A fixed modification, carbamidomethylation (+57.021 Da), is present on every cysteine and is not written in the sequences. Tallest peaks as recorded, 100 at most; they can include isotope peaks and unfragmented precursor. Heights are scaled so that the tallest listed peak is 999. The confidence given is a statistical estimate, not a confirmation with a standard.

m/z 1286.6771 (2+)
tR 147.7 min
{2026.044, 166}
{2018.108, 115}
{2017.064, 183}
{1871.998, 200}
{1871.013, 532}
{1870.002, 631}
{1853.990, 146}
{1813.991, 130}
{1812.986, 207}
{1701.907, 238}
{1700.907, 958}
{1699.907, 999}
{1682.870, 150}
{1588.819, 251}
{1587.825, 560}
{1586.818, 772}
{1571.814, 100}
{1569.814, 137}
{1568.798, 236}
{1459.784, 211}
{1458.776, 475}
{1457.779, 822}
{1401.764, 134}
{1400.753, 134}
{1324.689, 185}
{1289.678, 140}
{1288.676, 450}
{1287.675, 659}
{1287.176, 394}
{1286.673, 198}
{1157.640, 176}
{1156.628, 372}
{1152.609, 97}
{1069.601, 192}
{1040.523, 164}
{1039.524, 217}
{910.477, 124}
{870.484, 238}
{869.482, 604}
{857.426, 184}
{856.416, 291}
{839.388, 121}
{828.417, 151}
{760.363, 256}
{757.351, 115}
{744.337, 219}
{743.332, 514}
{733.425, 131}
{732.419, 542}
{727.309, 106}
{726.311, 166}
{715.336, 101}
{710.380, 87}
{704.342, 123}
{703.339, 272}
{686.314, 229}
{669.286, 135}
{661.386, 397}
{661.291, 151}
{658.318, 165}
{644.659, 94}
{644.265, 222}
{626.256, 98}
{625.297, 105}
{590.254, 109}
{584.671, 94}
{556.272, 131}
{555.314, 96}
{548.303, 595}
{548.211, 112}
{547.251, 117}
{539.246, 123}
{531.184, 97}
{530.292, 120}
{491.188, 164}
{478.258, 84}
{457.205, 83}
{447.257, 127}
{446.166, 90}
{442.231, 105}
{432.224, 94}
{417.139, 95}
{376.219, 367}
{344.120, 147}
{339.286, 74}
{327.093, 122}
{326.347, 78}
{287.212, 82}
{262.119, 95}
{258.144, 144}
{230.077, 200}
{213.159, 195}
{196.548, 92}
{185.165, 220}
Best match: VINDNFGIIEGLMSTVHAITATQK
Posterior probability: 0.99
Chemical formula: C113H186N30O36S
Calculated monoisotopic mass: 2571.3367 Da
Protein: Glyceraldehyde-3-phosphate dehydrogenase (GAPDH, A0A671WJL7)
Residues: 207-230
Observed mass: 2571.340 Da
Order not fixed by the main ion series: V1-I2, N3-D4, L12-M13, T15-V16, T22-K24
Assigned peaks: 185.165 (a(2)); 213.159 (b(2)); 230.077 (int ND); 258.144 (y(2)-NH3); 262.119 (int NF); 344.120 (int NDN); 376.219 (y(3)); 432.224 (int NFGI); 442.231 (b(4)); 447.257 (y(4)); 457.205 (int INDN); 491.188 (int NDNF); 530.292 (y(5)-H2O); 539.246 (b(5)-NH3); 548.303 (y(5)); 556.272 (b(5)); 661.386 (y(6)); 686.314 (b(6)-NH3); 703.339 (b(6)); 704.342 (b(6) isotope); 732.419 (y(7)); 733.425 (y(7) isotope); 743.332 (b(7)-NH3); 744.337 (b(7)-NH3 isotope); 760.363 (b(7)); 856.416 (b(8)-NH3); 857.426 (b(8)-NH3 isotope); 869.482 (y(8)); 870.484 (y(8) isotope); 1069.601 (y(10)); 1156.628 (y(11)); 1157.640 (y(11) isotope); 1286.673 (parent++); 1287.176 (parent++ isotope); 1287.675 (parent++ 2nd isotope); 1400.753 (y(13)); 1401.764 (y(13) isotope); 1457.779 (y(14)); 1458.776 (y(14) isotope); 1459.784 (y(14) 2nd isotope); 1568.798 (y(15)-H2O); 1569.814 (y(15)-H2O isotope); 1586.818 (y(15)); 1587.825 (y(15) isotope); 1588.819 (y(15) 2nd isotope); 1682.870 (y(16)-NH3); 1699.907 (y(16)); 1700.907 (y(16) isotope); 1701.907 (y(16) 2nd isotope); 1812.986 (y(17)); 1813.991 (y(17) isotope); 1870.002 (y(18)); 1871.013 (y(18) isotope); 2017.064 (y(19))

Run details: Sample origin: Sparus aurata. Peptides were produced with trypsin as the protease. The spectra were recorded on Q Exactive.